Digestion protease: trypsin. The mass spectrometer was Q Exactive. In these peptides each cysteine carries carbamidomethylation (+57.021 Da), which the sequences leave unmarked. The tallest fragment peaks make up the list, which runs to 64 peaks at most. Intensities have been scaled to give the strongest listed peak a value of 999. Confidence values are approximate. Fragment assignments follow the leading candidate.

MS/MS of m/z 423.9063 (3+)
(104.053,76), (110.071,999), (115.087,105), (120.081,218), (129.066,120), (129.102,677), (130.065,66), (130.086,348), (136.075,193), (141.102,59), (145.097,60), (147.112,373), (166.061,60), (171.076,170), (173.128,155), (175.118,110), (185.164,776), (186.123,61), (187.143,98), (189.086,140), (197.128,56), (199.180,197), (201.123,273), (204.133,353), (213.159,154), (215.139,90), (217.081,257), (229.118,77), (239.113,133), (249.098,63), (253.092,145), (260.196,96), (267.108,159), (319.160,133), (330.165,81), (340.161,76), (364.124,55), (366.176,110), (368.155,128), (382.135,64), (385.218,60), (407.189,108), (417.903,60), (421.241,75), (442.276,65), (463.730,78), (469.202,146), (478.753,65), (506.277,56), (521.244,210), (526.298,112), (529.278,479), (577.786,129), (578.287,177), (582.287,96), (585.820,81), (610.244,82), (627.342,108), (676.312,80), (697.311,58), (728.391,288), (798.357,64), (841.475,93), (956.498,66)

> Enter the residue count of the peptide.
A total of 11 residues.

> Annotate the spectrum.
147.11 y1; 260.20 y2; 526.30 y4; 627.34 y5; 728.39 y6; 841.48 y7; 421.24 y7^2; 956.50 y8; 478.75 y8^2; 529.28 y9^2; 585.82 y10^2; 213.16 b2; 129.10 y1-18; 130.09 y1-17; 185.16 a2; 417.90 prec-18^3; 187.14 internal-IT-28; 189.09 internal-TD-28; 197.13 internal-IT-18; 201.12 internal-DI-28; 215.14 internal-IT; 217.08 internal-TD; 229.12 internal-DI; 239.11 internal-TH; 249.10 internal-HE-18; 267.11 internal-HE; 330.17 internal-ITD; 340.16 internal-TTH; 368.16 internal-THE; 469.20 internal-TTHE; 110.07 Imm-H

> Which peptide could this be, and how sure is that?
VITDITTHEIK
Conf.: 0.99

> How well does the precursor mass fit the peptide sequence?
The m/z should be 423.9065 in theory, so the error is -0.4 ppm.

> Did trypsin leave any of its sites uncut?
None were missed.

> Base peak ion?
The peak at m/z 110.071 is the ion Imm-H, which here means the immonium ion of histidine.

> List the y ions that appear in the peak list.
y1, y2, y4, y5, y6, y7, y8, y9 and y10.